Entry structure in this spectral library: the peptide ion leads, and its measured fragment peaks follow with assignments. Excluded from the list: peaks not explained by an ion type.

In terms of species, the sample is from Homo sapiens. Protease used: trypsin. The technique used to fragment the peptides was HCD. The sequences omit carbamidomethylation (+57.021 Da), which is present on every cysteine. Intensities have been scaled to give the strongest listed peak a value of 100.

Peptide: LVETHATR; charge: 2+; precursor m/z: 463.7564
72.081 / 35% "Imm-V"
74.060 / 6% "Imm-T"
84.045 / 8% "Imm-E-18"
86.097 / 91% "Imm-L/I"
102.055 / 10% "Imm-E"
110.071 / 18% "Imm-H"
175.118 / 18% "y1"
185.165 / 100% "a2"
213.160 / 33% "b2"
242.634 / 10% "y4(2+)"
276.165 / 9% "y2"
293.158 / 7% "y5(2+)"
347.203 / 13% "y3"
348.674 / 12% "y6-18(2+)"
357.678 / 9% "y6(2+)"
407.214 / 10% "y7(2+)"
484.262 / 14% "y4"
585.307 / 30% "y5"
696.337 / 7% "y6-18"
714.349 / 78% "y6"
813.416 / 6% "y7"
Confidence in the match: 99%

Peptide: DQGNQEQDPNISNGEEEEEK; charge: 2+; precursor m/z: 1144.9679
243.108 / 5% "int NQ"
244.092 / 21% "b2"
276.155 / 5% "y2"
300.130 / 9% "int QGN"
301.112 / 5% "b3"
387.187 / 5% "y3-18"
405.197 / 8% "y3"
415.160 / 9% "b4"
526.187 / 12% "b5-17"
534.235 / 7% "y4"
543.215 / 16% "b5"
655.229 / 13% "b6-17"
663.283 / 19% "y5"
672.254 / 13% "b6"
800.302 / 8% "b7"
849.349 / 21% "y7"
898.310 / 8% "b8-17"
915.328 / 9% "b8"
963.381 / 17% "y8"
1032.398 / 7% "y9-18"
1050.420 / 72% "y9"
1163.502 / 15% "y10"
1239.521 / 8% "b11"
1277.531 / 6% "y11"
1356.586 / 10% "y12-18"
1357.566 / 14% "y12-17"
1374.599 / 100% "y12"
1489.617 / 23% "y13"
1600.661 / 9% "y14-17"
1617.661 / 8% "y14"
1746.738 / 9% "y15"
Confidence in the match: 99%

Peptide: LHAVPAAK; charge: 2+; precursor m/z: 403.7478
70.066 / 29% "Imm-P"
72.081 / 29% "Imm-V"
84.081 / 51% "Imm-K-17"
86.097 / 72% "Imm-L/I"
110.071 / 56% "Imm-H"
129.102 / 57% "y1-18"
130.087 / 41% "y1-17"
147.113 / 48% "y1"
169.098 / 12% "int PA"
218.151 / 25% "y2"
223.155 / 20% "a2"
240.135 / 19% "int PAA"
251.151 / 61% "b2"
308.171 / 16% "int HAV"
322.186 / 26% "b3"
347.206 / 46% "y7(2+)"
386.239 / 100% "y4"
556.343 / 45% "y6"
Confidence in the match: 99%

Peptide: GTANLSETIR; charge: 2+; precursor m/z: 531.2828
74.060 / 15% "Imm-T"
84.045 / 11% "Imm-E-18"
86.097 / 68% "Imm-L/I"
102.055 / 11% "Imm-E"
131.081 / 27% "a2"
141.066 / 31% "b2-18"
158.092 / 25% "y1-17"
159.075 / 30% "b2"
175.119 / 32% "y1"
186.087 / 27% "int AN"
201.123 / 10% "int LS"
212.103 / 28% "b3-18"
231.097 / 9% "int ET"
288.203 / 10% "y2"
327.129 / 12% "b4-17"
389.251 / 16% "y3"
518.292 / 22% "y4"
605.324 / 100% "y5"
718.409 / 36% "y6"
832.453 / 34% "y7"
903.481 / 21% "y8"
Confidence in the match: 99%